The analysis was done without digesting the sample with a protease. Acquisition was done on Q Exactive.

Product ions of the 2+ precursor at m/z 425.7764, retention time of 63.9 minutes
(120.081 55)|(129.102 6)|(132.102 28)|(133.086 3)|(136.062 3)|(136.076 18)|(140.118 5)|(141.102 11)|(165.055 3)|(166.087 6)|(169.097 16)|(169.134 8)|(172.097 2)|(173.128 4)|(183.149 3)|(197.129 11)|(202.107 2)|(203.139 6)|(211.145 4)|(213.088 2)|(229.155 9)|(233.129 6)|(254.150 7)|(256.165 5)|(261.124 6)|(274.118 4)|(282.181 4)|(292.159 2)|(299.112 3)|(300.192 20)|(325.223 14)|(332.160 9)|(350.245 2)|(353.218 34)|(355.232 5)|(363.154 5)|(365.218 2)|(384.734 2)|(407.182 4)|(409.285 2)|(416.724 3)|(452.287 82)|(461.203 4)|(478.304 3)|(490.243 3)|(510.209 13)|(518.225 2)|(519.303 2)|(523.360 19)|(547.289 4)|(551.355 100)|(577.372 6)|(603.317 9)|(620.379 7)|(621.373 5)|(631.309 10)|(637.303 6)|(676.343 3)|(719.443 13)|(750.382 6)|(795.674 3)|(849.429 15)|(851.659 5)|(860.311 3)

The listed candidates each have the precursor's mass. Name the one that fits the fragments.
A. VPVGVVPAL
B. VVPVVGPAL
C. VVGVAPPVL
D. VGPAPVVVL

Best fit: A

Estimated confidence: 98%
Identified fragments: 132.102 [y1] | 203.139 [y2] | 300.192 [y3] | 197.129 [b2] | 353.218 [b4] | 452.287 [b5] | 551.355 [b6] | 719.443 [b8] | 282.181 [y3-18] | 169.134 [a2] | 325.223 [a4] | 523.360 [a6] | 141.102 [internal PA-28] | 169.097 [internal PA] | 254.150 [internal PVG] | 256.165 [internal VGV] | 355.232 [internal VGVV]